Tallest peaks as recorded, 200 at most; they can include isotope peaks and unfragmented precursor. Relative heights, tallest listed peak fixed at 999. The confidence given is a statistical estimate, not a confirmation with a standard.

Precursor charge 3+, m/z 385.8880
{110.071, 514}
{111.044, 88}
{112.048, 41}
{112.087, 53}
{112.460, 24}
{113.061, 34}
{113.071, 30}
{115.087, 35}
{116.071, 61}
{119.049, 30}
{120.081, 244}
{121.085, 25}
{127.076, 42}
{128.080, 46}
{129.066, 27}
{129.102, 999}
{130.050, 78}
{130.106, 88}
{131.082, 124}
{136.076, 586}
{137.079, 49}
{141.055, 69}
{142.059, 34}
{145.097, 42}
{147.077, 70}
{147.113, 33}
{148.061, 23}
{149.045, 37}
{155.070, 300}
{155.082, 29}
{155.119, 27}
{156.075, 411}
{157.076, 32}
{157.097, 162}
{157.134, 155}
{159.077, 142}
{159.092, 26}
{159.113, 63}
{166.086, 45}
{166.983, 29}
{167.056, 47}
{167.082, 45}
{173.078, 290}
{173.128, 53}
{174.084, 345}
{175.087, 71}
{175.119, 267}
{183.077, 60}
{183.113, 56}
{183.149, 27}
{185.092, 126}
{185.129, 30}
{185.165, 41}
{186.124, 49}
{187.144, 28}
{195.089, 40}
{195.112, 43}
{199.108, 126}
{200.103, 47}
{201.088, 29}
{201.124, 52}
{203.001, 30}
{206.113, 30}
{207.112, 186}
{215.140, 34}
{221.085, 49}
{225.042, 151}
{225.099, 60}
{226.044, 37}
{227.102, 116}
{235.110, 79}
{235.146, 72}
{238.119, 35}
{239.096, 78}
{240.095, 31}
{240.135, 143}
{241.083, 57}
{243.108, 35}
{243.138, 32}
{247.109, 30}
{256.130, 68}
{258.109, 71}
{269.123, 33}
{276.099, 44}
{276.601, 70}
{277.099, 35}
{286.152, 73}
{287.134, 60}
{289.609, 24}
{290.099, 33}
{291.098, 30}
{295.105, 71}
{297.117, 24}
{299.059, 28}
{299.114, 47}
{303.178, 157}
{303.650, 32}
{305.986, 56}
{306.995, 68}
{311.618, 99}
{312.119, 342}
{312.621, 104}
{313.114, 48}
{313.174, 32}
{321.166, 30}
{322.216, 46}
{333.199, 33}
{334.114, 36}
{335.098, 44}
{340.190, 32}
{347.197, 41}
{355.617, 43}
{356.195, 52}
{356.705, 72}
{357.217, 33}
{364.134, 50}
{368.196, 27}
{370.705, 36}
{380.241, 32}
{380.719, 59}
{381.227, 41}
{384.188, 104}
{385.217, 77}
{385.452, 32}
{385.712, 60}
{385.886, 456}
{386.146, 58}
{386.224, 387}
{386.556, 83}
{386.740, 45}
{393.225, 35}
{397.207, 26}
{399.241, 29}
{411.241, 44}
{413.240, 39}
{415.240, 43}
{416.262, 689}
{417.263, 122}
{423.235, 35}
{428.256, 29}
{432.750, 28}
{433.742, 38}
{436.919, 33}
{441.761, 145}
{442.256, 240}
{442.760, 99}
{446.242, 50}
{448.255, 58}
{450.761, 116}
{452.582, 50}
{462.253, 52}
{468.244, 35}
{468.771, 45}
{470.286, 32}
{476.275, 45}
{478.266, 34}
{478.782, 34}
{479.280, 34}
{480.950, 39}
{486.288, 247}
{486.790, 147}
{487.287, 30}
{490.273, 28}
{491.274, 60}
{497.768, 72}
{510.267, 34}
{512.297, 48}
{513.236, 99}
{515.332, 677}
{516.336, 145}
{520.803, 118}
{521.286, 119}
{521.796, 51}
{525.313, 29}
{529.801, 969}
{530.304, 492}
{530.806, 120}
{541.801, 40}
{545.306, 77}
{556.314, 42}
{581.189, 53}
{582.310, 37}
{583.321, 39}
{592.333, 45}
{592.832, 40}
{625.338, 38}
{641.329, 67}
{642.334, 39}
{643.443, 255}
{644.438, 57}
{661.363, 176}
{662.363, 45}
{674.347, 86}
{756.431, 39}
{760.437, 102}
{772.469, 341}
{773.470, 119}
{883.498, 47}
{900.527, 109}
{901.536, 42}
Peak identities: y(1) +R 175.12, y(2) +Q 303.18, y(3) +L 416.26, y(4) +V 515.33, y(5)^2 +K 322.22, y(6) +E 772.47, y(7) +Q 900.53, y(8)^2 +A 486.29, y(9)^2 +S 529.80, b(2) +PS 185.09, b(3) +A 256.13, b(4) +Q 384.19, b(5) +E 513.24, b(6) +K 641.33, b(6)^2 321.17, b(9)^2 +VLQ 491.27, y(2)-17 286.15, y(7)-17 883.50, y(7)-18^2 441.76, y(7)-17^2 442.26, y(9)-17^2 521.29, b(2)-18 167.08, b(3)-18 238.12, a(2) 157.10, a(4) 356.20, p^3 385.89, SAQ-18 internal 269.12, SAQ internal 287.13, immonium R-17 112.09, p^3 M+1 386.22, p^3 M+2 386.56, y(3) M+1 417.26, y(7)-17^2 M+1 442.76, y(8)^2 M+1 486.79, y(8)^2 M+2 487.29, y(4) M+1 516.34, y(9)^2 M+1 530.30, y(9)^2 M+2 530.81, b(6) M+1 642.33, y(6) M+1 773.47, y(7) M+1 901.54
Best match: PSAQEKVLQR
Probability correct: 99%
Other candidates: none in contention
Precursor error: +1.2 ppm
Explained intensity: 38%
Backbone bonds with an ion: 9 of 9
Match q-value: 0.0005
Protein: 2',5'-phosphodiesterase 12 (PDE12, Q6L8Q7)
Precursor neutral mass: 1154.642 Da
Order taken from the database: none

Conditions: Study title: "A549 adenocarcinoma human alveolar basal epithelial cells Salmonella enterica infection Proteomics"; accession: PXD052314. Species listed for the study: Escherichia coli and Homo sapiens. Conditions of this sample: strain: A549; material: cells. Prep note: protease digestion skipped. The mass spectrometer used was Orbitrap Exploris 480, with HCD as the fragmentation method.